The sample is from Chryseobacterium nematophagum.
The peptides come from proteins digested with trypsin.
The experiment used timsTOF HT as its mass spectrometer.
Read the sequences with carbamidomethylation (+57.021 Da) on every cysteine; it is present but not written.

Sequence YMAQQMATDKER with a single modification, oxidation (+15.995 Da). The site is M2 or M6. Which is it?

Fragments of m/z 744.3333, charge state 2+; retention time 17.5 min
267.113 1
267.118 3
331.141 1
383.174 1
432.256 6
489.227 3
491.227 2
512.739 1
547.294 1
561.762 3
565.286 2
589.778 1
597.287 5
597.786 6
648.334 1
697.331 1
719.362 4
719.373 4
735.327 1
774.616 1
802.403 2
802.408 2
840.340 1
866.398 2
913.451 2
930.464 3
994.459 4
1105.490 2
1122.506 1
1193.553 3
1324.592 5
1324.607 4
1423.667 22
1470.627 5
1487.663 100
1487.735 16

Answer: M6 (YMAQQM(ox)ATDKER). y9²⁺ at 561.762, y10²⁺ at 597.287 and y8 at 994.459: consistent with M6, not with M2.

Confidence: 99%
Matched peaks: a2 267.12; int(MAQ) 331.14; y3 432.26; y8-NH3²⁺ 489.23; y4 547.29; y9²⁺ 561.76; y10-CH4SO²⁺ 565.29; y10²⁺ 597.29; y10²⁺ M+1 597.79; y5 648.33; y6 719.37; p-H2O²⁺ 735.33; y7-CH4SO 802.40; b7 840.34; y7 866.40; y8-CH4SO 930.46; y8 994.46; y9-NH3 1105.49; y9 1122.51; y10 1193.55; y11 1324.59; p 1487.66